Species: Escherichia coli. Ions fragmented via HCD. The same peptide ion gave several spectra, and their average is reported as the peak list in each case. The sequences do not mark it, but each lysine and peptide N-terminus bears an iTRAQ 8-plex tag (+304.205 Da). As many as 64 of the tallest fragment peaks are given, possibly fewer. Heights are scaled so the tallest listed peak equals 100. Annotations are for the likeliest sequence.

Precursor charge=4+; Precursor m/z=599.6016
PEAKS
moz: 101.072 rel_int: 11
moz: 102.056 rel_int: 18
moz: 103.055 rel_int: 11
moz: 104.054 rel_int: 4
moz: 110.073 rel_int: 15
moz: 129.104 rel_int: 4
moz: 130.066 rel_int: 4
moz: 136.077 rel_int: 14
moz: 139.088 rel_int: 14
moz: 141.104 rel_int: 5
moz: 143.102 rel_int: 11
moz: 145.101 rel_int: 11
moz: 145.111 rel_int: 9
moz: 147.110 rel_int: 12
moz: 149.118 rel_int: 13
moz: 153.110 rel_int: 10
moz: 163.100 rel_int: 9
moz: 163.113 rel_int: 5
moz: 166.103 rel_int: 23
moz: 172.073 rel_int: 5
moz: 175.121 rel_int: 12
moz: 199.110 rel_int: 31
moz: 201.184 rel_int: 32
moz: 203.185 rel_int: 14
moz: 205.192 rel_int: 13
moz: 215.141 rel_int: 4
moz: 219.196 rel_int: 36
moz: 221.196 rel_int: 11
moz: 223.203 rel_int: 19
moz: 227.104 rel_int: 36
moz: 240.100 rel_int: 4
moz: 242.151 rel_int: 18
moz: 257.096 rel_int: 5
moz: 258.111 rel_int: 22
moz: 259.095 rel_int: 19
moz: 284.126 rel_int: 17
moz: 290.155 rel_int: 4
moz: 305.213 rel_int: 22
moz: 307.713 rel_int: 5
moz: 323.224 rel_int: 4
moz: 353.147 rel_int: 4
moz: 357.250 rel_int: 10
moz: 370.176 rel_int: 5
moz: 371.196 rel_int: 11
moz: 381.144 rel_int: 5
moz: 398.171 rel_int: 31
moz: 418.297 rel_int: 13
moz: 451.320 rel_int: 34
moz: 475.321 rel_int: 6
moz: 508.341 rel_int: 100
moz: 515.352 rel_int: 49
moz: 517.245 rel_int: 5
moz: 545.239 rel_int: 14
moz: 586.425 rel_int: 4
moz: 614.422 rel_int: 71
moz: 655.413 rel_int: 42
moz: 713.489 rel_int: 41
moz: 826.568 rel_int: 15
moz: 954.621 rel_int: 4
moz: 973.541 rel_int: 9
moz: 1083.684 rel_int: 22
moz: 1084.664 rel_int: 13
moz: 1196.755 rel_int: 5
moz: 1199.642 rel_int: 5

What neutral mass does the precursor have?
In daltons, 2394.377, from (m/z − 1.00728) × 4.

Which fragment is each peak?
y1 +K = 451.320, y2 +G = 508.341, y3 +F = 655.413, y6 +GNF = 973.541, y8 +PE = 1199.642, b2 +PL = 515.352, b3 +V = 614.422, b4 +V = 713.489, b5 +L = 826.568, b6 +Q = 954.621, b7 +E = 1083.684, b8 +I = 1196.755, a3 = 586.425, int. PEG = 284.126, int. LQE = 371.196, int. PEGN = 398.171, int. PEGNF = 545.239, immonium Q = 101.072, immonium E = 102.056, whole tag = 305.213

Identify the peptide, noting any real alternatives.
  PLVVLQEIPEGNFFGK (confidence 99%)

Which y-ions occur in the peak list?
y1, y2, y3, y6 and y8.

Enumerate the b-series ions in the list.
b2, b3, b4, b5, b6, b7 and b8.

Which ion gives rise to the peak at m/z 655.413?
Assignment for m/z 655.413: y3, i.e. the last 3 residues (FGK), charge 1+.